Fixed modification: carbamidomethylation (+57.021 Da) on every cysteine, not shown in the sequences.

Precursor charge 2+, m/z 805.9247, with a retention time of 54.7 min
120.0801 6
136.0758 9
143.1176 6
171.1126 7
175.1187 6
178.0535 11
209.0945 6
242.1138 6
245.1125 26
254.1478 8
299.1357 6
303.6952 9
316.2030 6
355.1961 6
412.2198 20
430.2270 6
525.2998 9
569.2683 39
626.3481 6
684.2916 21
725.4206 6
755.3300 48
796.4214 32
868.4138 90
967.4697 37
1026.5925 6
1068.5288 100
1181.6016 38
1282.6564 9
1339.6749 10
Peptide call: GLTGTITVLADSGYSR (prob. 99%)
Calculated monoisotopic mass: 1609.8312 Da
Share of listed intensity explained: 80%
Species: Amycolatopsis mediterranei
Ions assigned: 136.0758 imm. Y, 143.1176 a(2), 171.1126 b(2), 175.1187 y(1), 254.1478 b(3)-H2O, 412.2198 b(5)-H2O, 430.2270 b(5), 525.2998 b(6)-H2O, 569.2683 y(5), 626.3481 b(7)-H2O, 684.2916 y(6), 725.4206 b(8)-H2O, 755.3300 y(7), 868.4138 y(8), 967.4697 y(9), 1068.5288 y(10), 1181.6016 y(11), 1282.6564 y(12), 1339.6749 y(13)

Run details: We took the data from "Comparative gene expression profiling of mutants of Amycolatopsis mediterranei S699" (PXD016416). The origin of the sample is Amycolatopsis mediterranei S699. Experimental condition: material: cells. Enzymatic digestion was performed using trypsin. Note that the instrument was Q Exactive.